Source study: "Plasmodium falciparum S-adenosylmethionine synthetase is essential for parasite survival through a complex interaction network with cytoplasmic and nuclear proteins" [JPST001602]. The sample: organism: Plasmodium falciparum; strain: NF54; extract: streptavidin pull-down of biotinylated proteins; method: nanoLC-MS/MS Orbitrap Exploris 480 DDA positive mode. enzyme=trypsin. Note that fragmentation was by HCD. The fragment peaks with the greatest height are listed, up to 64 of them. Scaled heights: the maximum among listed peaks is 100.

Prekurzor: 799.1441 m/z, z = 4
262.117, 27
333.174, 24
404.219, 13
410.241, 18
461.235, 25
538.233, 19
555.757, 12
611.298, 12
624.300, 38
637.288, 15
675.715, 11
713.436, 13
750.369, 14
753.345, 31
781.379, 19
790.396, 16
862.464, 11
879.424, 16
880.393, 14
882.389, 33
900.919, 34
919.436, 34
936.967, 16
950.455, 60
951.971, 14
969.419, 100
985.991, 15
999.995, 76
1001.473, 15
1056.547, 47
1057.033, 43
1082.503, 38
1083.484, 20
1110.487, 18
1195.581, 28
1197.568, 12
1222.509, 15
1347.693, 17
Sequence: SPSHEVLEC[+57.0215]ALQTHPNVVIISEEYGAADK
Posterior probability: 99%
PTMs: carbamidomethylation on C9
Share of listed intensity explained: 69%
Bond coverage: 17 of 28
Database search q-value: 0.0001
Neutral mass: 3192.547 Da
Residues whose order the peaks leave open: S1-E5, C9-A10, Q12-N16, A27-K29
Explained peaks: y9 (969.419); b18²⁺ (999.995); b17²⁺ (950.455); b19²⁺ (1056.547); y10 (1082.503); y6 (624.300); b16²⁺ (900.919); y8 (882.389); y7 (753.345); y11 (1195.581); y5 (461.235); y3 (333.174); b5 (538.233); internal-PNVV (410.241); b10 (1110.487); b8 (879.424); y18²⁺ (985.991); b6 (637.288); b7 (750.369); y4 (404.219); b10²⁺ (555.757)